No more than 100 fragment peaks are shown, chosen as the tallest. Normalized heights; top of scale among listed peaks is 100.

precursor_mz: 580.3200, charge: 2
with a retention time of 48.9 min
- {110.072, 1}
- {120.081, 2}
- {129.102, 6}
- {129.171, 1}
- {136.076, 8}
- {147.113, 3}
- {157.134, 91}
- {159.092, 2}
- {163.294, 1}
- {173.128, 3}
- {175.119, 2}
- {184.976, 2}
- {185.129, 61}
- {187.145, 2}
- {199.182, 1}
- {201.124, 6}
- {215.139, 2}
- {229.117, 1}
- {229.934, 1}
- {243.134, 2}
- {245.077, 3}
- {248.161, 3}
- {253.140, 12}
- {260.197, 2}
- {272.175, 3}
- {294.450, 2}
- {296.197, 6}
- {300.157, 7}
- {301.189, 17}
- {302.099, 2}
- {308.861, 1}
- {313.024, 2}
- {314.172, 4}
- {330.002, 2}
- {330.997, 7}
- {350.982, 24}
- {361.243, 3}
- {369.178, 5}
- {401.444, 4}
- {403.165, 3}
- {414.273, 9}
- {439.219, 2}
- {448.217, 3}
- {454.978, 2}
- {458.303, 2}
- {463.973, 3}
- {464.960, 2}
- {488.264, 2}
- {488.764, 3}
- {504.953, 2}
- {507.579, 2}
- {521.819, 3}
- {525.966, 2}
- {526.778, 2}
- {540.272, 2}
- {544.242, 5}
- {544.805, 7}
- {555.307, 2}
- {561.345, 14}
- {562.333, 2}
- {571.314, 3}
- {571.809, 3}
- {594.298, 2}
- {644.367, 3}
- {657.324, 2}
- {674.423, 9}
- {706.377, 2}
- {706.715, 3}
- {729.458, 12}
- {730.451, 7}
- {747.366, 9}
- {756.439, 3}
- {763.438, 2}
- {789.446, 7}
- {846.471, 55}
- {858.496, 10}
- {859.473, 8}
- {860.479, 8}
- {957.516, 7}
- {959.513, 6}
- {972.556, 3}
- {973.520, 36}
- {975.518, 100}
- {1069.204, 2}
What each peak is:
147.113	y1
301.189	y3
414.273	y4
561.345	y5
674.423	y6
789.446	y7
846.471	y8
975.518	y9
488.264	y9^2+
544.805	y10^2+
185.129	b2
314.172	b3
129.102	y1-H2O
957.516	y9-H2O
157.134	a2
571.314	prec-H2O^2+
571.809	prec-NH3^2+
201.124	int DI-CO
215.139	int LE-CO
229.117	int DI
243.134	int LE
300.157	int LEG
302.099	int EGD
120.081	imm F
488.764	y9^2+ isotope
Possible peptides:
1) ALEGDIFIGPK [uncertain, 50%]
2) ALEGDLFIGPK [uncertain, 50%]
Precursor neutral mass: 1158.625 Da

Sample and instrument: The sample was obtained from Homo sapiens. Fragmentation type: HCD.